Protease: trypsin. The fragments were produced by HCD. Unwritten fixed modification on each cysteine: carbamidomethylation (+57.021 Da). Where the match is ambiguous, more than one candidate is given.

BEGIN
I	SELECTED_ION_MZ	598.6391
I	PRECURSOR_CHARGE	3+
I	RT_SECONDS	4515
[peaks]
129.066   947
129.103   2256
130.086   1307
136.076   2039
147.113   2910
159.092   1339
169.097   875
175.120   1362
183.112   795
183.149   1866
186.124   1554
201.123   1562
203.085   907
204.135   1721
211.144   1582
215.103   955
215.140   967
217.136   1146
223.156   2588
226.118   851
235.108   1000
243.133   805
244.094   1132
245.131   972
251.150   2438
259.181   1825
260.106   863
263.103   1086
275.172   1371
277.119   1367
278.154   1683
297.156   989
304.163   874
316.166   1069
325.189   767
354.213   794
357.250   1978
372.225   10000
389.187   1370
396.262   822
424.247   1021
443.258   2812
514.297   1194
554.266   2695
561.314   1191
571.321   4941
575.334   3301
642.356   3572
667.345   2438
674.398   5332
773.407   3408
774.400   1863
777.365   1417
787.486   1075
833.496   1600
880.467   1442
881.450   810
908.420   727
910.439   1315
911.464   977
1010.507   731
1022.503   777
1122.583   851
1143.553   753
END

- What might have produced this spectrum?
  FDLSSVQMIMAGAAPAGK (99%)

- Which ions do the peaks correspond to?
  129.103 [y1-H2O] | 130.086 [y1-NH3] | 147.113 [y1] | 186.124 [y2-H2O] | 204.135 [y2] | 226.118 [int. PAG] | 235.108 [a2] | 260.106 [int. MAG] | 263.103 [b2] | 275.172 [y3] | 297.156 [int. GAAP] | 354.213 [y4-H2O] | 372.225 [y4] | 443.258 [y5] | 514.297 [y6] | 571.321 [y7] | 642.356 [y8] | 908.420 [b8]

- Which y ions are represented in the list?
  y1, y2, y3, y4, y5, y6, y7 and y8.

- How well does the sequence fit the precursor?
  The m/z calculates to 598.6357, so the error is +5.7 ppm.